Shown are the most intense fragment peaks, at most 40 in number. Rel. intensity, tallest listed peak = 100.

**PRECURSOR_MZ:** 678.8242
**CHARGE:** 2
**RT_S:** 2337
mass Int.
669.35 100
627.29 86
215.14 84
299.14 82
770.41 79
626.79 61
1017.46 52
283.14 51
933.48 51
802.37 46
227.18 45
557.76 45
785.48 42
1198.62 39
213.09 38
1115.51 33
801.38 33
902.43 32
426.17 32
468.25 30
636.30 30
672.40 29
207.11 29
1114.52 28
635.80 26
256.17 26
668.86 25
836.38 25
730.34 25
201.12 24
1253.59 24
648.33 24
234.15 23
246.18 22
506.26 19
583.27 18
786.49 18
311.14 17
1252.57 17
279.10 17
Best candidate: EIPDATFDSFSK - 98%
Modified residues: none | Molecular formula: C61H89N13O22 | Monoisotopic mass: 1355.6245 Da | Share of listed intensity explained: 26% | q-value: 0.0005 | From protein: Toll-like receptor 3 (LOC113509888, A0A6J1W8A9) | Species: Galleria mellonella
Ions assigned: {"234.15": "y2 +SK", "468.25": "y4 +SF", "583.27": "y5 +D", "730.34": "y6 +F", "902.43": "y8 +AT", "1017.46": "y9 +D", "557.76": "y10^2 +P", "627.29": "b6", "215.14": "a2"}

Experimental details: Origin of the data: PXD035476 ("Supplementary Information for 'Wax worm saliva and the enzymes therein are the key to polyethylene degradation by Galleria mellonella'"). The sample was sourced from Galleria mellonella. Sample details: material: saliva; time: larva; medium: beeswax. Proteins were cut into peptides with trypsin. Tandem mass spectra were obtained on Q Exactive HF.